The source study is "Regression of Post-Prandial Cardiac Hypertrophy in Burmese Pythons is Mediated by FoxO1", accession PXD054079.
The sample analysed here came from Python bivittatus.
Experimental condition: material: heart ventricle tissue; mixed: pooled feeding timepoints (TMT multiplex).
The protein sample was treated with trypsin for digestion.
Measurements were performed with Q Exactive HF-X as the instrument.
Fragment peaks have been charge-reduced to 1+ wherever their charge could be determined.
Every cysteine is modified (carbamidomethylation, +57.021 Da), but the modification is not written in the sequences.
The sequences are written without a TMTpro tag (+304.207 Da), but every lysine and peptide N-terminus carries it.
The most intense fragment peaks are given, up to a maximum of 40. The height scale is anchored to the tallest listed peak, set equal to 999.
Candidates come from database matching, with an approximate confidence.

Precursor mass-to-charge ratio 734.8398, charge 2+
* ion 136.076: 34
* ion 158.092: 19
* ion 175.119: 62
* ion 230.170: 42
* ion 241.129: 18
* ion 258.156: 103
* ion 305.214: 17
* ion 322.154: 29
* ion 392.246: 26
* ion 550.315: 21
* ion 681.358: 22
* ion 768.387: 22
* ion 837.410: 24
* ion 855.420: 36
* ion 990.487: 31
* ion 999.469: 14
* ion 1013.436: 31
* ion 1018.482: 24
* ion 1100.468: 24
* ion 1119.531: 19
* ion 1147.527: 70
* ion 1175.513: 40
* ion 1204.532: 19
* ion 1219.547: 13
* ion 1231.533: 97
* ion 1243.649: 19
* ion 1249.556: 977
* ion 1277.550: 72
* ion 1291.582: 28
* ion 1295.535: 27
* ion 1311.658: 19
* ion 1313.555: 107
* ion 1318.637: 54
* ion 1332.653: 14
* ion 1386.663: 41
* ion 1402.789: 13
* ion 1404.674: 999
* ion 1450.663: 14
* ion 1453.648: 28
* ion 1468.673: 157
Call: SGTMSSYEM[+15.9949]R - probable
PTMs: oxidation on M9
Elemental formula: C53[13C]7H98N14[15N]2O22S2
Monoisotopic mass: 1467.6659 Da
Bond coverage: 8 of 9
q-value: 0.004
Order not shown by the fragments: G2-T3
Assignments: [(175.119, "y1"), (322.154, "y2"), (392.246, "b1"), (550.315, "b3"), (681.358, "b4"), (768.387, "b5"), (855.420, "b6"), (1018.482, "b7"), (1147.527, "b8"), (158.092, "y1-NH3"), (258.156, "y2-CH4SO"), (1013.436, "y9-CH4SO"), (837.410, "b6-H2O"), (990.487, "a7"), (1119.531, "a8"), (1468.673, "prec"), (136.076, "Imm-Y"), (305.214, "whole tag")]